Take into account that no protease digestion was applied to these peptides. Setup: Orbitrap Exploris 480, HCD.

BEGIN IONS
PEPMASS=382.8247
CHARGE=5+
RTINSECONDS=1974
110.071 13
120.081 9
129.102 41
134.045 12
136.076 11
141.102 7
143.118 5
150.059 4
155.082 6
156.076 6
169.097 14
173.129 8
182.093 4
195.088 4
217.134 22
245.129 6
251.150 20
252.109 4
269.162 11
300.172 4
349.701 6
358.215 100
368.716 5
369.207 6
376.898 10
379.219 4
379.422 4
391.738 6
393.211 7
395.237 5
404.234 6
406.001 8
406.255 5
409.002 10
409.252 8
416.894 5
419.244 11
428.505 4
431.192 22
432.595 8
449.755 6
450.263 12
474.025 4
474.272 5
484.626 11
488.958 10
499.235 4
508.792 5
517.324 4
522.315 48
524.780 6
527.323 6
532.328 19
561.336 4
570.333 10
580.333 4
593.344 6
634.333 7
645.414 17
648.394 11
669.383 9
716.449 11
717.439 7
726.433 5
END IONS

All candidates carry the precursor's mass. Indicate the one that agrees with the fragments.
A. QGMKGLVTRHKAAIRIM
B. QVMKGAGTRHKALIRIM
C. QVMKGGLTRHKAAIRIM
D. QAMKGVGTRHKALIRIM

It's D: QAMKGVGTRHKALIRIM.

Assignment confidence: 0.99
Explained peaks:
150.059: y(1) +M
419.244: y(3) +RI
532.328: y(4) +I
645.414: y(5) +L
716.449: y(6) +A
648.394: y(11)^2
432.595: y(11)^3
726.433: y(13)^2 +GV
484.626: y(13)^3
527.323: y(14)^3 +K
717.439: y(13)-18^2
182.093: b(2)-18
499.235: b(5)-17
524.780: b(10)-18^2
379.219: prec-18^5
379.422: prec-17^5
110.071: imm(H)